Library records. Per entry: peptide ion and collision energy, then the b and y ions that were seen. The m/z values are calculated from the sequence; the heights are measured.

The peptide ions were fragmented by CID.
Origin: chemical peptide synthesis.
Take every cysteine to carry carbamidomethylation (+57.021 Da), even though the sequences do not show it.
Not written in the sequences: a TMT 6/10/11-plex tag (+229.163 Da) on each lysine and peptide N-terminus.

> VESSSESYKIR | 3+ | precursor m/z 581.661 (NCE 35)
175.119 : 77 "y1", 288.203 : 26 "y2", 323.234 : 38 "y3++", 329.239 : 77 "b1"
404.766 : 51 "y4++", 448.282 : 999 "y5++", 458.281 : 192 "b2", 512.803 : 38 "y6++"
545.313 : 781 "b3", 556.319 : 90 "y7++", 599.835 : 38 "y8++", 632.345 : 115 "b4"
643.351 : 410 "y9++", 645.461 : 51 "y3", 707.872 : 397 "y10++", 719.377 : 166 "b5"
728.390 : 743 "b9++", 784.932 : 717 "b10++", 808.524 : 64 "y4", 848.420 : 346 "b6"
895.556 : 26 "y5", 935.452 : 51 "b7"

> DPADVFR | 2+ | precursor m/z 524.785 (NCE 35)
175.119 : 70 "y1", 322.187 : 20 "y2", 345.197 : 649 "b1", 421.256 : 929 "y3"
513.287 : 30 "b3", 536.283 : 10 "y4", 628.314 : 999 "b4", 704.373 : 769 "y6"
727.382 : 210 "b5", 874.451 : 130 "b6"

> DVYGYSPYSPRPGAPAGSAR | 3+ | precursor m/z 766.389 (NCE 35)
246.156 : 20 "y2", 315.172 : 20 "y7++", 345.197 : 380 "b1", 390.210 : 20 "y4"
392.209 : 30 "y9++", 444.266 : 190 "b2", 461.247 : 30 "y5", 518.786 : 160 "y11++"
558.299 : 150 "y6", 562.302 : 80 "y12++", 607.329 : 230 "b3", 629.337 : 50 "y7"
643.834 : 20 "y13++", 664.350 : 250 "b4", 686.358 : 50 "y8", 692.360 : 250 "y14++"
735.876 : 330 "y15++", 757.878 : 330 "b11++", 783.411 : 669 "y9", 806.404 : 10 "b12++"
817.408 : 70 "y16++", 827.414 : 210 "b5", 834.915 : 40 "b13++", 845.918 : 340 "y17++"
870.433 : 150 "b14++", 914.446 : 509 "b6", 918.960 : 50 "b15++", 927.450 : 839 "y18++"
939.512 : 10 "y10", 954.478 : 80 "b16++", 976.984 : 999 "y19++", 982.989 : 130 "b17++"
1011.498 : 70 "b7", 1026.505 : 330 "b18++", 1036.565 : 30 "y11", 1062.023 : 310 "b19++"
1174.562 : 90 "b8", 1261.594 : 120 "b9", 1358.647 : 20 "b10"

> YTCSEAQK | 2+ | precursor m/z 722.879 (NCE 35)
376.276 : 345 "y1", 393.234 : 345 "b1", 396.227 : 36 "y5++", 476.242 : 24 "y6++"
494.281 : 131 "b2", 504.334 : 202 "y2", 575.371 : 559 "y3", 654.312 : 214 "b3"
704.414 : 999 "y4", 741.344 : 83 "b4", 791.446 : 238 "y5", 870.386 : 440 "b5"
941.424 : 214 "b6", 951.477 : 309 "y6", 1052.524 : 619 "y7", 1069.482 : 476 "b7"

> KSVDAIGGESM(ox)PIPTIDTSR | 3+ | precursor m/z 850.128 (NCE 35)
363.199 : 95 "y3", 395.209 : 24 "y7++", 444.781 : 619 "b4++", 478.226 : 71 "y4"
480.300 : 190 "b5++", 536.842 : 190 "b6++", 565.353 : 95 "b7++", 573.795 : 24 "y10++"
587.428 : 24 "b1", 591.310 : 24 "y5", 593.863 : 95 "b8++", 658.385 : 476 "b9++"
692.357 : 166 "y6", 701.901 : 523 "b10++", 738.854 : 24 "y14++", 773.529 : 24 "b3"
775.418 : 951 "b11++", 789.410 : 999 "y7", 795.396 : 24 "y15++", 823.945 : 71 "b12++"
880.487 : 619 "b13++", 888.555 : 95 "b4", 902.494 : 48 "y8", 959.593 : 71 "b5"
979.537 : 48 "b15++", 999.547 : 880 "y9", 1036.079 : 48 "b16++", 1072.677 : 143 "b6"
1093.593 : 143 "b17++", 1129.698 : 71 "b7", 1146.582 : 71 "y10", 1186.720 : 48 "b8"
1187.632 : 48 "b19++", 1233.614 : 95 "y11", 1315.762 : 71 "b9", 1402.794 : 48 "b10"
1476.700 : 48 "y14", 1549.830 : 24 "b11", 1660.821 : 24 "y16"

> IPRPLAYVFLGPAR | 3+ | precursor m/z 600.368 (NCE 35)
175.119 : 43 "y1", 298.708 : 271 "b3++", 343.254 : 315 "b1", 347.234 : 22 "b4++"
400.230 : 315 "y4", 403.776 : 43 "b5++", 439.295 : 76 "b6++", 497.279 : 11 "y9++"
513.314 : 261 "y5", 520.826 : 152 "b7++", 570.361 : 434 "b8++", 643.895 : 467 "b9++"
660.383 : 413 "y6", 680.398 : 22 "y12++", 700.437 : 261 "b10++", 728.948 : 999 "b11++"
759.451 : 195 "y7", 777.474 : 43 "b12++", 812.992 : 358 "b13++", 877.582 : 22 "b6"
922.515 : 163 "y8", 993.552 : 109 "y9", 1040.645 : 33 "b7", 1139.714 : 43 "b8"
1203.688 : 217 "y11", 1286.782 : 43 "b9", 1399.866 : 11 "b10", 1456.888 : 33 "b11"

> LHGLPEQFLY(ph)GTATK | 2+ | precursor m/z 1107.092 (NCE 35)
343.254 : 120 "b1", 376.276 : 210 "y1", 477.323 : 80 "y2", 480.313 : 210 "b2"
502.790 : 10 "b7++", 537.335 : 370 "b3", 548.361 : 100 "y3", 576.324 : 20 "b8++"
605.310 : 50 "y8++", 632.866 : 40 "b9++", 649.408 : 100 "y4", 650.419 : 999 "b4"
706.430 : 210 "y5", 733.860 : 70 "y10++", 747.471 : 140 "b5", 754.381 : 20 "b10++"
782.387 : 50 "y11++", 833.416 : 30 "b12++", 838.929 : 10 "y12++", 867.439 : 10 "y13++"
868.934 : 20 "b13++", 876.514 : 270 "b6", 919.458 : 50 "b14++", 935.969 : 410 "y14++"
949.459 : 140 "y6", 1004.573 : 210 "b7", 1062.543 : 290 "y7", 1151.641 : 150 "b8"
1209.612 : 200 "y8", 1264.725 : 150 "b9", 1337.670 : 20 "y9", 1466.713 : 170 "y10"
1507.755 : 100 "b10", 1563.766 : 949 "y11", 1564.776 : 500 "b11", 1665.824 : 20 "b12"
1676.850 : 60 "y12", 1733.871 : 210 "y13", 1736.861 : 70 "b13", 1837.909 : 40 "b14"
1870.930 : 80 "y14"